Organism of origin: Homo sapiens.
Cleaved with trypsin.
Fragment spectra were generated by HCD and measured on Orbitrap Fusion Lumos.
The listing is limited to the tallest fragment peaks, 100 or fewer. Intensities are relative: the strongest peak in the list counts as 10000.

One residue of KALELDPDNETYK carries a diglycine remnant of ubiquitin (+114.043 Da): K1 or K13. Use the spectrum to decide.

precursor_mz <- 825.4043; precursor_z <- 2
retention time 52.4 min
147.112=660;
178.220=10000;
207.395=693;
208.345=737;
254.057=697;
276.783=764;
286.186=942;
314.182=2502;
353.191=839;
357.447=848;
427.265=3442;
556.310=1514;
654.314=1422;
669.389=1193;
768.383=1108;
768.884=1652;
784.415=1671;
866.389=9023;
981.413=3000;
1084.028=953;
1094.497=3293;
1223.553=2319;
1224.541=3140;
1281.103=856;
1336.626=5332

Evidence: b3 at 427.265, y7 at 866.389 and y11 at 1336.626. Fits K1. Does not fit K13. It sits on K1: K[GG]ALELDPDNETYK.

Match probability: 0.99
What each peak is:
y7 866.389
y11 1336.626
b3 427.265
y9 1094.497
y8 981.413
b2 314.182
y10 1223.553
b6 784.415
b4 556.310
y5 654.314
b5 669.389
a2 286.186
y1 147.112